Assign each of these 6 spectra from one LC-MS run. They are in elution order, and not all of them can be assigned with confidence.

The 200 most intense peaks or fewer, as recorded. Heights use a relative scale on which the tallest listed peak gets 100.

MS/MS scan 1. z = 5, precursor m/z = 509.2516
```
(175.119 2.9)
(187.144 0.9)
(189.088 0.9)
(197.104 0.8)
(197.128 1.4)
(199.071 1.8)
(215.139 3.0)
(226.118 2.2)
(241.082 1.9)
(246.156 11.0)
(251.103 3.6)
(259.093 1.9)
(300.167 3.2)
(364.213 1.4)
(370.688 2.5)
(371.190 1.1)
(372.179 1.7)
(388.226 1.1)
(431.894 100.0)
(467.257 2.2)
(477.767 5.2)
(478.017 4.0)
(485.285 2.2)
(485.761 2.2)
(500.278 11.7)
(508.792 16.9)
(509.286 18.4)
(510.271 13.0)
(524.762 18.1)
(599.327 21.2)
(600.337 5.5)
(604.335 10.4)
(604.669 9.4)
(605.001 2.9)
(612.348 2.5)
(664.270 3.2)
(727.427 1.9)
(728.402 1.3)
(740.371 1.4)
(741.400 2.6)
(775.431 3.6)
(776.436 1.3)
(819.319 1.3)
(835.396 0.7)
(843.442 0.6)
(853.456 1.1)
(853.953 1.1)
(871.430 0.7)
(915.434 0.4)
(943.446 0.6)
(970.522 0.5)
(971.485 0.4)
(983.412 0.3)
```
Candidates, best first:
* QSEEEPHHLEEVENKKPGGNVR | 90%
Matched intensity: 13%
Cleavages seen: 7 of 21
Marked peaks: 175.12 y1, 199.07 b2-NH3, 300.17 y6^2, 364.21 y7^2, 388.23 y3, 485.29 y9^2, 599.33 y6, 727.43 y7, 819.32 b7-H2O, 853.46 y15^2, 853.95 y15^2 13C, 970.52 y17^2

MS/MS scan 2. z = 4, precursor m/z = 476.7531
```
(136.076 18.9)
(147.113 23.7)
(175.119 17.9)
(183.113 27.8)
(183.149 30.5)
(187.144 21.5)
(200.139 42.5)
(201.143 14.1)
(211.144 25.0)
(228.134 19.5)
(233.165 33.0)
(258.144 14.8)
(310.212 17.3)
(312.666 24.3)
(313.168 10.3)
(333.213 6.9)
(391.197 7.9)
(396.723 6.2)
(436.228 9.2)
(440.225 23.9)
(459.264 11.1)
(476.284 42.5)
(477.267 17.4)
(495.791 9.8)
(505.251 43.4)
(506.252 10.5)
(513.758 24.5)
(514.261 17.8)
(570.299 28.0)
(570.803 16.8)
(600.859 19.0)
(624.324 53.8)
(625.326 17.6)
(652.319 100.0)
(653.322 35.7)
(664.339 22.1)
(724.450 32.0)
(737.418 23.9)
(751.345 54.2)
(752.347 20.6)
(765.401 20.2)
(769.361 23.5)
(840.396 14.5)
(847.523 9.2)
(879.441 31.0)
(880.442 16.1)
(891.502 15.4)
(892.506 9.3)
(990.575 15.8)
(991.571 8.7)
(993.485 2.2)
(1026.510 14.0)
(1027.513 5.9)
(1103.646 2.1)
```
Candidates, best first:
* SRGFGFILFKDSSSVEK | 90%
Matched intensity: 49%
Cleavages seen: 7 of 16
Marked peaks: 147.11 y1, 258.14 y2-H2O, 391.20 FKD internal, 440.23 y8^2, 505.25 b5, 506.25 b5 13C, 513.76 y9^2, 514.26 y9^2 13C, 570.30 y10^2, 570.80 y10^2 13C, 624.32 a6, 625.33 a6 13C, 652.32 b6, 653.32 b6 13C, 751.35 y7, 752.35 y7 13C, 765.40 b7, 879.44 y8, 880.44 y8 13C, 1026.51 y9, 1027.51 y9 13C

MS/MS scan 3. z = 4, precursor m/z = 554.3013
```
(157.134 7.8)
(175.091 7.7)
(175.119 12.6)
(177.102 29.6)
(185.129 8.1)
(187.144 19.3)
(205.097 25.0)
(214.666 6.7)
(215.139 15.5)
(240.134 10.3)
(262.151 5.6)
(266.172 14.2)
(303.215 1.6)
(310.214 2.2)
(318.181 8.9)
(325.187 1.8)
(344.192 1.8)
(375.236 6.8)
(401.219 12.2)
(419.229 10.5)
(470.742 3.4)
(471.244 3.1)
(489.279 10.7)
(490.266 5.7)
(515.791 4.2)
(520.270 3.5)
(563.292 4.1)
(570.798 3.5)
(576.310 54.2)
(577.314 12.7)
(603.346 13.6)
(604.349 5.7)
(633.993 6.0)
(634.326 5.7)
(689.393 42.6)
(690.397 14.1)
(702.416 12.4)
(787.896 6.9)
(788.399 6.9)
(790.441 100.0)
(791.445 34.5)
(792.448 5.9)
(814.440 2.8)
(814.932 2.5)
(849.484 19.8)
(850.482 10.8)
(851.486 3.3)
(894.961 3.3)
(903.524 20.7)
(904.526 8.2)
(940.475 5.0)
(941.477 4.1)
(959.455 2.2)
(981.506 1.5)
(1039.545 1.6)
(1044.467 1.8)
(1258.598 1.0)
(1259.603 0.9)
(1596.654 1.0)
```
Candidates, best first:
* LAIQTISDNLDLRDDSRLR | 90%
Matched intensity: 11%
Cleavages seen: 7 of 18
Marked peaks: 157.13 a2, 175.12 y1, 185.13 b2, 266.17 y4^2, 344.19 y8^3, 515.79 y8^2, 563.29 y14^3, 787.90 y13^2, 788.40 y13^2 13C, 894.96 y15^2
Probably co-isolated: GFITLSNLSR, charge 2, m/z 554.31; its peaks: 205.10 b2, 262.15 y2, 318.18 b3, 375.24 y3, 419.23 b4, 489.28 y4, 576.31 y5, 689.39 y6, 790.44 y7, 903.52 y8

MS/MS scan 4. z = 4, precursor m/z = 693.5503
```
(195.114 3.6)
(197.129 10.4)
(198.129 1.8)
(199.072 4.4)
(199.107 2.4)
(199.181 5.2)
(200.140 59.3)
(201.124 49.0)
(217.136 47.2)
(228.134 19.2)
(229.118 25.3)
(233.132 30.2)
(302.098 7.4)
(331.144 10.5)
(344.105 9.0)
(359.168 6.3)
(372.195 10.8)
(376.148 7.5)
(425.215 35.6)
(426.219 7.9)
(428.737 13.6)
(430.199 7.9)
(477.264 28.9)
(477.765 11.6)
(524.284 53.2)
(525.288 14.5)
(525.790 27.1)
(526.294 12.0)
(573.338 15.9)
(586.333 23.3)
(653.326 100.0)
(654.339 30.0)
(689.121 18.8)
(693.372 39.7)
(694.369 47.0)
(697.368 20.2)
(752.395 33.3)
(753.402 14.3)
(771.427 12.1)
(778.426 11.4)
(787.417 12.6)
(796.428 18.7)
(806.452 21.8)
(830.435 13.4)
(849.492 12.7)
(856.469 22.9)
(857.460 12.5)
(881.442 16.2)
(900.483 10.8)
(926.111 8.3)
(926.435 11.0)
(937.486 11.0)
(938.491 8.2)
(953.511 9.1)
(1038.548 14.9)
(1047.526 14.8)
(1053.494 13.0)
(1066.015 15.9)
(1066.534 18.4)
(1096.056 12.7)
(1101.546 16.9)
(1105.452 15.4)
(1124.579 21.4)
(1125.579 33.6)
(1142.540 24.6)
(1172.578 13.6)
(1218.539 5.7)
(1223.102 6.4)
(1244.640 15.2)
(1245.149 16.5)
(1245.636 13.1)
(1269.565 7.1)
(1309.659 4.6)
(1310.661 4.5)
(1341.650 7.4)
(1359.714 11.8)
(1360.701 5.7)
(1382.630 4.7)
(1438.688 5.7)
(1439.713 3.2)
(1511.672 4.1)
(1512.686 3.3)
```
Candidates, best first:
* DGESYDPYDFSEAETQMPQVHTPK | 60%
Marked peaks: 302.10 b3, 524.28 y9-H2O^2, 806.45 y7, 937.49 y8, 938.49 y8 13C, 1047.53 y9-H2O

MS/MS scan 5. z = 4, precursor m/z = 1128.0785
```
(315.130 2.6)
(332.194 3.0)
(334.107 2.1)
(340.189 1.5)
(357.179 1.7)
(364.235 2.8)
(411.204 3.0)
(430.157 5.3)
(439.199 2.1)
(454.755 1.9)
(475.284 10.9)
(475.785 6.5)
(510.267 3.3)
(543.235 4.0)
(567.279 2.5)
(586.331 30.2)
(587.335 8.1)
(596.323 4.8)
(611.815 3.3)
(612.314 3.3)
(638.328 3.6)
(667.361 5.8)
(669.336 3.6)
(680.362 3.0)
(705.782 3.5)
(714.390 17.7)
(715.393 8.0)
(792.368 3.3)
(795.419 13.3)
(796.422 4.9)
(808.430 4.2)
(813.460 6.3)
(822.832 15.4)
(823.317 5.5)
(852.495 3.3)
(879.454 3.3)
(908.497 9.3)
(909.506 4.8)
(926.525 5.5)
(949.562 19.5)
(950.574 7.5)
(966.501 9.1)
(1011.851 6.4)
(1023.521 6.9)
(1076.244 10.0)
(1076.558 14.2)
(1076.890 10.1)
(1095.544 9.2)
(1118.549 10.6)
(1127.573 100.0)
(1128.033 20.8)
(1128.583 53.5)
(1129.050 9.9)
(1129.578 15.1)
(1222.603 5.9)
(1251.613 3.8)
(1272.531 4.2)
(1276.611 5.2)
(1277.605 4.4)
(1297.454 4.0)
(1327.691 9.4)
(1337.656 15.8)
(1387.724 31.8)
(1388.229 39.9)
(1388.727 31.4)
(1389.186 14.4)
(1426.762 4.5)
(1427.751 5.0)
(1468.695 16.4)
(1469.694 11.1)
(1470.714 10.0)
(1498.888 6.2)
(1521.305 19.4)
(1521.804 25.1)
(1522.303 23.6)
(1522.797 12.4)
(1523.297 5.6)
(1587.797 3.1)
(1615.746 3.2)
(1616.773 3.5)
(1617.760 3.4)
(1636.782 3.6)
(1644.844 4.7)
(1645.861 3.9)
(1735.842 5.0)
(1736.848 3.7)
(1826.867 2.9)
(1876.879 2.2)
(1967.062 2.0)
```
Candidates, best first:
* HLITMAQIDQADMPAVPTEVDSYHSLFPLEPLPPPNRIQK | 90%
Matched intensity: 42%
Cleavages seen: 14 of 39
Marked peaks: 315.13 DQA internal, 340.19 PLE internal, 357.18 QID internal, 364.24 b3, 430.16 DQAD internal, 454.76 b8^2, 475.28 y8^2, 475.79 y8^2 13C, 596.32 b5, 611.82 b11^2, 612.31 b11^2 13C, 667.36 b6, 669.34 b12^2, 795.42 b7, 796.42 b7 13C, 852.50 y7, 908.50 b8, 909.51 b8 13C, 949.56 y8, 950.57 y8 13C, 1023.52 b9, 1337.66 b12, 1387.72 y24^2, 1388.23 y24^2 13C, 1388.73 y24^2 13C2, 1468.70 b13, 1469.69 b13 13C, 1498.89 y13, 1521.31 y27^2, 1521.80 y27^2 13C, 1522.30 y27^2 13C2, 1522.80 y27^2 13C3, 1636.78 b15, 1735.84 b16, 1736.85 b16 13C

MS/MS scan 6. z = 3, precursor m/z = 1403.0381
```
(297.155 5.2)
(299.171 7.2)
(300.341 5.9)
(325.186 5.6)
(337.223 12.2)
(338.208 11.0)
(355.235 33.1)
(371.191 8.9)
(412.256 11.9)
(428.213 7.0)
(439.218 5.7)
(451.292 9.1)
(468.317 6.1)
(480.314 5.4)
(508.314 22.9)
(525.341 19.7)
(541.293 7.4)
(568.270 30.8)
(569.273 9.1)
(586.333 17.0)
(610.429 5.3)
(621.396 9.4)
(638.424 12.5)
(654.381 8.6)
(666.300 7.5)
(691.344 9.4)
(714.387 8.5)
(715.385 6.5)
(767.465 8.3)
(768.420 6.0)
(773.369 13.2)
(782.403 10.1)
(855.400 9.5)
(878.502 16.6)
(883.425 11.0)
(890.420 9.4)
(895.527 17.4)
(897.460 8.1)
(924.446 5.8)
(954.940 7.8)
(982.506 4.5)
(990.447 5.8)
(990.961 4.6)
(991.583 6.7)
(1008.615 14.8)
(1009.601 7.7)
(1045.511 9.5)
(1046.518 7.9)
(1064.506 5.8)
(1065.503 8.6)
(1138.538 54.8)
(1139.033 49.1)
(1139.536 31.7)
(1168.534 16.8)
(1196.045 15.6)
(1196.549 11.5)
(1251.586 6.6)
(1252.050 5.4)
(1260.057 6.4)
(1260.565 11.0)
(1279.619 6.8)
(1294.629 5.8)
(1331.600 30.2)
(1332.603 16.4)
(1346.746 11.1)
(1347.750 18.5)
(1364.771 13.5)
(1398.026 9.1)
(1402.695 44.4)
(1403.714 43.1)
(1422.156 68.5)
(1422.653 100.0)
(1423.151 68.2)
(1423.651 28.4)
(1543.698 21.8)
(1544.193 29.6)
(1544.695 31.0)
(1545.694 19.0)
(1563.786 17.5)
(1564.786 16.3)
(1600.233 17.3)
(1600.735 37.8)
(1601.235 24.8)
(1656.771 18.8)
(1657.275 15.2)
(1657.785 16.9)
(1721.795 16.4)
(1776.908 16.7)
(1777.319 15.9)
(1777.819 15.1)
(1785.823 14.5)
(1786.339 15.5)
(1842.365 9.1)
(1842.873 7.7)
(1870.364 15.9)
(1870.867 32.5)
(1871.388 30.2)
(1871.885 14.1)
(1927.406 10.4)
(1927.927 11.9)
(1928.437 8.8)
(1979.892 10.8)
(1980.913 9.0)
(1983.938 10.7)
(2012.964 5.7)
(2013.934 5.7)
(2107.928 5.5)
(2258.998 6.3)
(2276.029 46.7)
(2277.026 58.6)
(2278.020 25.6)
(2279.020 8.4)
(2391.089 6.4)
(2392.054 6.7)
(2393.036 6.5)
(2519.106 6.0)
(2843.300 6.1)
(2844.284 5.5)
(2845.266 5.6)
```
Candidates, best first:
* QILLGIQELLNEPNIQDPAQAEAYTIYCQNRVEYEK | 99%
Matched intensity: 70%
Cleavages seen: 20 of 35
Marked peaks: 297.16 PAQ internal, 299.17 GIQ internal, 325.19 PNI internal, 337.22 b3-H2O, 338.21 b3-NH3, 355.24 b3, 371.19 IQE internal, 412.26 LGIQ internal, 428.21 GIQE internal, 439.22 y3, 451.29 b4-NH3, 468.32 b4, 508.31 b5-NH3, 525.34 b5, 568.27 y4, 569.27 y4 13C, 610.43 a6, 621.40 b6-NH3, 638.42 b6, 666.30 y10^2, 773.37 y12^2, 878.50 b8-NH3, 890.42 y14^2, 895.53 b8, 954.94 y15^2, 990.45 y16^2, 991.58 b9-NH3, 1008.62 b9, 1138.54 y19^2, 1139.03 y19^2 13C, 1139.54 y19^2 13C2, 1168.53 y9, 1196.05 y20^2, 1196.55 y20^2 13C, 1251.59 y21-NH3^2, 1260.06 y21^2, 1260.57 y21^2 13C, 1331.60 y10, 1332.60 y10 13C, 1346.75 b12-H2O, 1347.75 b12-NH3, 1364.77 b12, 1422.16 y24^2, 1422.65 y24^2 13C, 1423.15 y24^2 13C2, 1423.65 y24^2 13C3, 1543.70 y26^2, 1544.19 y26^2 13C, 1544.70 y26^2 13C2, 1600.23 y27^2, 1600.74 y27^2 13C, 1601.24 y27^2 13C2, 1656.77 y28^2, 1657.28 y28^2 13C, 1657.79 y28^2 13C2, 1870.36 y32^2, 1870.87 y32^2 13C, 1979.89 y16, 2107.93 y17, 2259.00 y19-NH3, 2276.03 y19, 2277.03 y19 13C, 2278.02 y19 13C2, 2279.02 y19 13C3, 2391.09 y20, 2519.11 y21, 2843.30 y24, 2844.28 y24 13C, 2845.27 y24 13C2

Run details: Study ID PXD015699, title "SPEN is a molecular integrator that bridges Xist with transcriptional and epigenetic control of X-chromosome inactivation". Sampled organism(s): Mus musculus. Sample conditions: material: nuclear extract; extract: GFP-trap immunoprecipitate. Cleavage enzyme: trypsin. Data were collected with HCD fragmentation on Q Exactive HF-X.